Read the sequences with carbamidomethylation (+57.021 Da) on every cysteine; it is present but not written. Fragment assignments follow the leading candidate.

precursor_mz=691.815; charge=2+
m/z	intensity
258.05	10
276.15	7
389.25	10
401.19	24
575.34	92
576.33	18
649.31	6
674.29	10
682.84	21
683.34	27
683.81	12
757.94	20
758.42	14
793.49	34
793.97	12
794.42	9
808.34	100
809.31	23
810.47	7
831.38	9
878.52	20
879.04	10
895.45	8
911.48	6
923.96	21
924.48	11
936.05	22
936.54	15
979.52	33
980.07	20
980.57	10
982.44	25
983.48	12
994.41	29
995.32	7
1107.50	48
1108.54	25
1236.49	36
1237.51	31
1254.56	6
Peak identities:
* 258.05 = a2 or y2-H2O
* 276.15 = y2
* 389.25 = y3
* 401.19 = b3
* 575.34 = y4
* 576.33 = y4+i
* 682.84 = precursor-H2O(2+)
* 808.34 = b6
* 809.31 = b6+i
* 982.44 = y7
* 983.48 = y7+i
* 994.41 = b7
* 995.32 = b7+i
* 1107.50 = b8
* 1108.54 = b8+i
* 1236.49 = b9
* 1237.51 = b9+i
Peptide call: REDYEDWLEK
Posterior probability: 99%
Mods: none
Calculated monoisotopic mass: 1381.6150 Da
Protein: Heterodisulfide reductase subunit C (BAE27_00990, A0A1E7YQU1)
Protein positions: 208-217
Order taken from the database: R1-D3, Y4-D6

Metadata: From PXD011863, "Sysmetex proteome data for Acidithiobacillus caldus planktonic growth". Material from Acidithiobacillus caldus was analysed. Part of a biomining project studying planktonic and mineral-attached (biofilm) cells of acidophilic bacteria during chalcopyrite bioleaching, alone or in combinations and inoculation orders. This dataset holds proteomes of planktonic Acidithiobacillus caldus cells. Sample details: material: planktonic cells. The sample was digested using trypsin. Data acquired on LTQ Orbitrap Elite. Low-resolution MS/MS; allow 0.5 m/z on fragment masses.